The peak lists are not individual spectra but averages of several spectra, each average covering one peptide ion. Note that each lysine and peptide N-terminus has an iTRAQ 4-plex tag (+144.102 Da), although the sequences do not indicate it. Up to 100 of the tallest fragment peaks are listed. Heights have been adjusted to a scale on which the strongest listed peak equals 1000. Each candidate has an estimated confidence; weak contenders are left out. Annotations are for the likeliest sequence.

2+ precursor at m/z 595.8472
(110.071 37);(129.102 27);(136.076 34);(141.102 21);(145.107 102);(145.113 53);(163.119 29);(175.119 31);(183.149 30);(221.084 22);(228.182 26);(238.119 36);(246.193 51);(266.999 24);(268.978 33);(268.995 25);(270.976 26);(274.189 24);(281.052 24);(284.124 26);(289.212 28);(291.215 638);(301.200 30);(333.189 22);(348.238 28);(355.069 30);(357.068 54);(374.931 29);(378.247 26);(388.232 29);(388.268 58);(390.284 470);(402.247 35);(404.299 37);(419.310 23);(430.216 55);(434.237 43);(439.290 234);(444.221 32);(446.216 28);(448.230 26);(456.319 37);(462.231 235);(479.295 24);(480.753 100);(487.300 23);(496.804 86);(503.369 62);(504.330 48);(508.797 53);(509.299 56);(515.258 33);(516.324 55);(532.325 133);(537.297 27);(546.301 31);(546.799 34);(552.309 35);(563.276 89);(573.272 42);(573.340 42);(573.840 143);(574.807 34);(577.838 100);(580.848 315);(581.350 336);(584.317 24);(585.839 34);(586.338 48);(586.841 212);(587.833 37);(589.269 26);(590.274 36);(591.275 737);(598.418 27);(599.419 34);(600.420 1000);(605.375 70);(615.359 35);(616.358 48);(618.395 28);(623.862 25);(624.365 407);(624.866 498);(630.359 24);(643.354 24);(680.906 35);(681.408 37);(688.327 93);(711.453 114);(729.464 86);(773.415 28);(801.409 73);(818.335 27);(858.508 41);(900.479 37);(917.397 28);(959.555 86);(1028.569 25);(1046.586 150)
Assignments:
y1 +K: 291.215
y2 +V: 390.284
y3 +I: 503.369
y4 +P: 600.420
y5 +E: 729.464
y6 +E: 858.508
y7 +T: 959.555
b2 +ST: 333.189
b3 +E: 462.231
b4 +E: 591.275
b5 +P: 688.327
b6 +I: 801.409
b7 +V: 900.479
y1-17: 274.189
y5-18: 711.453
b3-18: 444.221
a3: 434.237
a4: 563.276
a6: 773.415
precursor-18^2: 586.841
whole tag: 145.107
Assignment: STEEPIVK
Estimated confidence: 99%
Bond coverage: 7 of 7
Residues whose order the peaks leave open: none

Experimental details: The sample originates from Plasmodium falciparum. Fragmentation by HCD.